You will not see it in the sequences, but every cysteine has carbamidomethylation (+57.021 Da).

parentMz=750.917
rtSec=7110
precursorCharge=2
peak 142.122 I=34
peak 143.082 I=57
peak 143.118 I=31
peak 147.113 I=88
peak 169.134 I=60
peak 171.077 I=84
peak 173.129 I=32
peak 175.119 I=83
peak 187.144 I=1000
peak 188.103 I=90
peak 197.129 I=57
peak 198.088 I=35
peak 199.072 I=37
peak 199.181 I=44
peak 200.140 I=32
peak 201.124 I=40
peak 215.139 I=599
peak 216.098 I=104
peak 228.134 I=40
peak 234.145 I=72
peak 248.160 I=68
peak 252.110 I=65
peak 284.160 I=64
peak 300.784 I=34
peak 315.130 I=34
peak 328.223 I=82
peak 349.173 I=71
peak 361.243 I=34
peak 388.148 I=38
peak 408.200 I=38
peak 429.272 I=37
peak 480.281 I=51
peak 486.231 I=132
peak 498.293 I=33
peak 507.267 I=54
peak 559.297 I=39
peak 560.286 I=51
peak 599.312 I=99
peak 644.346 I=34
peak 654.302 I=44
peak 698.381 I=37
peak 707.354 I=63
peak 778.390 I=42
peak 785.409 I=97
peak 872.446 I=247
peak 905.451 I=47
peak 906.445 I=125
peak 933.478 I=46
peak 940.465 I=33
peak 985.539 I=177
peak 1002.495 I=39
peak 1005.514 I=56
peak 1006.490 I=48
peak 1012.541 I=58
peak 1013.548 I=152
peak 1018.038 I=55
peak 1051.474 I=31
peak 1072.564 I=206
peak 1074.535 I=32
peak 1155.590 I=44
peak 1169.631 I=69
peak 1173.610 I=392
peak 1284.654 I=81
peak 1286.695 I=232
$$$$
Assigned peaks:
147.113	y1
234.145	y2
349.173	y3
486.231	y4
599.312	y5
698.381	y6
785.409	y7
872.446	y8
985.539	y9
1072.564	y10
1173.610	y11
1286.695	y12
215.139	b2
328.223	b3
429.272	b4
1155.590	y11-H2O
197.129	b2-H2O
498.293	b5-H2O
187.144	a2
173.129	internal-SL-CO
201.124	internal-SL
Peptide call: TIITSLSSVLHDSK
Reliability: 99%
Intensity explained: 62% | Bonds covered: 12 of 13 | Precursor neutral mass: 1499.819 Da

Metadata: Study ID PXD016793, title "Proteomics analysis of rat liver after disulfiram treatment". organism=Rattus norvegicus. Sample conditions: strain: Sprague-Dawley; material: liver; treatment: disulfiram; dose: 100 mg/kg body weight; medium: standard diet; time: 12 weeks. The proteins underwent trypsin digestion. MS2 spectra: HCD, acquired on Q Exactive.